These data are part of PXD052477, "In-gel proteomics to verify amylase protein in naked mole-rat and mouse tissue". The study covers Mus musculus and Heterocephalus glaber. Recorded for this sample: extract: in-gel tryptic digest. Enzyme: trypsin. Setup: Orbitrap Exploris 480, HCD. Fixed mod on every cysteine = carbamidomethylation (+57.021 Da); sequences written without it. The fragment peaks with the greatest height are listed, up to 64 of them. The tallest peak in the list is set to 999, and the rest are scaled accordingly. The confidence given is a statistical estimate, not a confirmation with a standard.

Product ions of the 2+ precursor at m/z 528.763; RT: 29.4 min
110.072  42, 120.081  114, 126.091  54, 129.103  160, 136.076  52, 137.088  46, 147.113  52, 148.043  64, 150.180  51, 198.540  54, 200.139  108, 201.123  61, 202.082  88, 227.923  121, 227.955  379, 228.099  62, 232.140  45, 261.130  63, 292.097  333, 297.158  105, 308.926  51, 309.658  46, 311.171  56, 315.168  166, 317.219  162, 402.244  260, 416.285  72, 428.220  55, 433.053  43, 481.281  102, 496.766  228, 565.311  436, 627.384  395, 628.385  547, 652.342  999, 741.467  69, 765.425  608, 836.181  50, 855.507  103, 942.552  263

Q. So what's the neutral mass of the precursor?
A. The value is 1055.511 Da, the product of (m/z − 1.00728) and 2.

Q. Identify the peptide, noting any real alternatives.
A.
1. SGM[Oxidation]LSYGLGR (0.99)

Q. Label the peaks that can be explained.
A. 136.076 (imm. Y), 201.123 (internal LS), 228.099 (b3-CH4SO+), 232.140 (y2+), 292.097 (b3+), 402.244 (y4+), 565.311 (y5+), 652.342 (y6+), 765.425 (y7+)